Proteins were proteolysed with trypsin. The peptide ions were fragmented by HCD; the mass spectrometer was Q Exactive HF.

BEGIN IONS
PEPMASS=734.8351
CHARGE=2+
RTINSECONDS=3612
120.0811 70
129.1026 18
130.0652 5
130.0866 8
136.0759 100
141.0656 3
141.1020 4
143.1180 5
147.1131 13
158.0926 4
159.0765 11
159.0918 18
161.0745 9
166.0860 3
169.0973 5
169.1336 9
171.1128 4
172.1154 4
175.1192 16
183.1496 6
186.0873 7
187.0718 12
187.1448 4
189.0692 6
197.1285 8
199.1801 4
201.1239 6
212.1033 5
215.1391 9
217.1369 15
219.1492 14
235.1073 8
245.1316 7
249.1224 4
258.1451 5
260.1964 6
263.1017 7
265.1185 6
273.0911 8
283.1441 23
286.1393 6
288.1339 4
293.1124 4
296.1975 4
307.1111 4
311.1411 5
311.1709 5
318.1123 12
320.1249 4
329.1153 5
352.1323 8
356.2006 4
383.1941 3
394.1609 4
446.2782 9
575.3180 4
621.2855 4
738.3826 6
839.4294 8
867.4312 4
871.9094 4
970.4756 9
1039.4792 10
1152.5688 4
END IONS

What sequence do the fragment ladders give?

The precursor ion at m/z 734.8351 carries charge 2+, so its neutral mass is 1467.656 Da.

y series, C-terminal end first, starting from the mass of water plus a proton (19.018):
y1 147.1131: +128.0953 = K
y2 260.1964: +113.0833 = L/I
y3 446.2782: +186.0818 = W
y4 575.3180: +129.0398 = E
y5 738.3826: +163.0646 = Y
y6 839.4294: +101.0468 = T
y7 970.4756: +131.0462 = M
Spacing between the final y ion and MH+: 498.19 = a gap, not read here

b ladder, read from the N-terminal end, beginning with a proton (1.007):
b2 189.0692: +188.0619 = maybe G + M, or S + T; order not shown
b3 352.1323: +163.0631 = Y

Across the two ladders, b 352.1323 to the complement of y 970.4756: 147.06 = F

Result: (188.0619 Da)YFMTYEWLK, incomplete where a mass is shown. L = Leu or Ile.

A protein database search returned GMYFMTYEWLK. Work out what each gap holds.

188.0619: GM, 188.062 by calculation
Calculated mass 1467.657 Da; observed 1467.656 Da.

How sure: very high, 99%
Fragment ions:
* 136.0759 = imm(Y)
* 120.0811 = imm(F)
* 283.1441 = internal YF-CO
* 159.0918 = imm(W)
* 129.1026 = y1-H2O
* 147.1131 = y1
* 446.2782 = y3
* 970.4756 = y7
* 161.0745 = a2
* 130.0866 = y1-NH3
* 839.4294 = y6
* 352.1323 = b3
* 265.1185 = internal TY
* 260.1964 = y2
* 738.3826 = y5
* 189.0692 = b2
* 311.1411 = internal YF
* 293.1124 = internal YE
* 394.1609 = internal TYE
* 575.3180 = y4